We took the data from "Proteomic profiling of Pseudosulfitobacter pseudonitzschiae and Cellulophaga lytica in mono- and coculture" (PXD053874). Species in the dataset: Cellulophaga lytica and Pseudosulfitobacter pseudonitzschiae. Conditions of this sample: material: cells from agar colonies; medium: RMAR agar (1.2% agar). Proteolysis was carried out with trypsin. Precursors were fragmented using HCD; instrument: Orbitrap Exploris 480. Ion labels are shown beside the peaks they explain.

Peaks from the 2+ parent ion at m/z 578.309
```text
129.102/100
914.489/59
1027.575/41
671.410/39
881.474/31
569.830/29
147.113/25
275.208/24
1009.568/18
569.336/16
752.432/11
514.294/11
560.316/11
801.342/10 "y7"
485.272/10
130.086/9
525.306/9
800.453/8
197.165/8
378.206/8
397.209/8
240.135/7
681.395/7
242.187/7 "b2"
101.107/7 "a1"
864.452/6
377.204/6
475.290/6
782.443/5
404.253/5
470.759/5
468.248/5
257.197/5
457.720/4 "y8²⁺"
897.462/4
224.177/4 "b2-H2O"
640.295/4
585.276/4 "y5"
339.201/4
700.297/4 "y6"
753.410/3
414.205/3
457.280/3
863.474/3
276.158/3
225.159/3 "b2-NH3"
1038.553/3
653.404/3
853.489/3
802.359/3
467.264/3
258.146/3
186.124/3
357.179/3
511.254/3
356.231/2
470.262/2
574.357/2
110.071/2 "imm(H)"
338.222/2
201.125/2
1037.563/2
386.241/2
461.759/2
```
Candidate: KIITDEHSGR
Conf.: 90%
Other contenders: -
Modified residues: none | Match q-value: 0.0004 | Species: Cellulophaga lytica | Measured neutral mass: 1154.603 Da | Order taken from the database: K1-I2, E6-R10
Probable second peptide in the scan: KLNEPVAEKK [z=2] - y1 147.113, y2 275.208, b3 356.231, y3 404.253, y4 475.290, b4 485.272, y5 574.357, y6 671.410, b6 681.395, b7 752.432, y7 800.453, b8 881.474, y8 914.489, b9 1009.568, y9 1027.575